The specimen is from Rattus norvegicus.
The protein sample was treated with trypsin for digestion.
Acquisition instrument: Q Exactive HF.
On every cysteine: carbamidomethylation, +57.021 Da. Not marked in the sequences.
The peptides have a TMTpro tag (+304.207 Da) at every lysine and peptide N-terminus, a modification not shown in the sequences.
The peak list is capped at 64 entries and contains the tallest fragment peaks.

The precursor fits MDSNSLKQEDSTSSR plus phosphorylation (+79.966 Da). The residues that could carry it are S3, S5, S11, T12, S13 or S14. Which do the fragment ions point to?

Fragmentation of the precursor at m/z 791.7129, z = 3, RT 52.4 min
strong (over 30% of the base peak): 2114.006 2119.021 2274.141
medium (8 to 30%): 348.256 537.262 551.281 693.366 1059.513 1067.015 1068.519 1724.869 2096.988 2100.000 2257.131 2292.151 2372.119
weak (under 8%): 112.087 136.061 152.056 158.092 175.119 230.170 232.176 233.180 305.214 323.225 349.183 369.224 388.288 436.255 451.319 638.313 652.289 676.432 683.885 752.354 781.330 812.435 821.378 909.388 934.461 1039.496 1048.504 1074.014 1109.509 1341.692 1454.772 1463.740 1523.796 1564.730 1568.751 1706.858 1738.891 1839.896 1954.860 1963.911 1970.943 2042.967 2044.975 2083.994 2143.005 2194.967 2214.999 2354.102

The site that agrees with b3 at 638.313 and b4 at 752.354 is S5 and not S3. Judged by y5 at 537.262, y8 at 909.388 and y9 at 1341.692, the fit is to S5 and not to S11. Fits S5, not T12: y5 at 537.262, y8 at 909.388 and y9 at 1341.692. S5 is the modified position, so the peptide reads MDSNS(ph)LKQEDSTSSR.

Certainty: 99%
Annotation: 537.262 (y5), 1724.869 (y13-H3PO4), 551.281 (b2), 909.388 (y8), 175.119 (y1), 1341.692 (y9), 821.378 (b5-H3PO4), 1738.891 (b10-H3PO4), 305.214 (tag ion), 652.289 (y6), 781.330 (y7), 1523.796 (y11-H3PO4), 1454.772 (y10), 436.255 (b1), 683.885 (b7-H3PO4^2), 752.354 (b4), 812.435 (b9-H3PO4^2), 1839.896 (y14-H3PO4), 638.313 (b3), 158.092 (y1-NH3), 349.183 (y3), 934.461 (b6-H3PO4), 112.087 (immonium R-NH3)